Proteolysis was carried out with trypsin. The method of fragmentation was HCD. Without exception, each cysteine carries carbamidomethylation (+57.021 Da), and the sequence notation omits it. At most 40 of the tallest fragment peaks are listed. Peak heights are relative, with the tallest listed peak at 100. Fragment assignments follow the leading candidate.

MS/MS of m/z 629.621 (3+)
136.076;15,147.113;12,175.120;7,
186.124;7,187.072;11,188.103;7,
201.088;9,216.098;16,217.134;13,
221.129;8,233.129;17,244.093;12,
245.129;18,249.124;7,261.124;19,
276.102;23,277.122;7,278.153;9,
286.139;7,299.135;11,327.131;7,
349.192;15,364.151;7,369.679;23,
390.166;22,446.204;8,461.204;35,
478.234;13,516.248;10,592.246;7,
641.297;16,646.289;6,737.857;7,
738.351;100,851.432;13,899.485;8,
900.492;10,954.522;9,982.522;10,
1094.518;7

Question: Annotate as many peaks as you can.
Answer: y1 = 147.113; y2 = 278.153; y3 = 349.192; y4 = 478.234; y5 = 641.297; y6 = 738.351; y6++ = 369.679; y7 = 851.432; y10 = 1094.518; b2 = 216.098; y2-NH3 = 261.124; y4-NH3 = 461.204; b3-H2O = 299.135; b4-H2O = 446.204; b6-H2O = 646.289; a2 = 188.103; internal EG = 187.072; internal EA = 201.088; internal TF-CO = 221.129; internal EGG = 244.093; internal TF = 249.124; internal YEA = 364.151; internal PYE = 390.166; internal PYEAM = 592.246; immonium Y = 136.076

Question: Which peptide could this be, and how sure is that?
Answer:
* NTTFEAEGGELPYEAMK	99%

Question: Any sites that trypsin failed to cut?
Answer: No missed sites.